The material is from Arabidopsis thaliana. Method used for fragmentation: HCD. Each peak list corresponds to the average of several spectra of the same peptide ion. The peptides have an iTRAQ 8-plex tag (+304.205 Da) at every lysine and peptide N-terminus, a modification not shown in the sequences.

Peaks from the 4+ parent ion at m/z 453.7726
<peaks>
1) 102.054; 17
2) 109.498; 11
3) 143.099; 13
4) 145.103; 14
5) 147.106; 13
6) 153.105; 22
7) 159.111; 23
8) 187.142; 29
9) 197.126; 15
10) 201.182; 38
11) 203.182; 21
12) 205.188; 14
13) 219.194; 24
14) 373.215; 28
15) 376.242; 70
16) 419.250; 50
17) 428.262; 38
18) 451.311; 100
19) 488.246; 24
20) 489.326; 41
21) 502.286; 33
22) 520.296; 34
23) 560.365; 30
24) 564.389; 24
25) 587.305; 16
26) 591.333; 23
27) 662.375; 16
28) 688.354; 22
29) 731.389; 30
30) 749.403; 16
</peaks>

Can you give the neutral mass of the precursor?
1811.061 Da, where the mass equals 4 times (m/z − 1.00728).

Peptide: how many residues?
The peptide is 12 residues long.

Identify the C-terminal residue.
Lysine (K).

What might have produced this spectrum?
NTAASVGEITLK
ID confidence: 99%

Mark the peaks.
451.311,y1
419.250,b1
520.296,b2
502.286,b2-H2O
731.389,b5-H2O
564.389,y2
591.333,b3
102.054,imm. E
662.375,b4
749.403,b5

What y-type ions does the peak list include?
y1 and y2.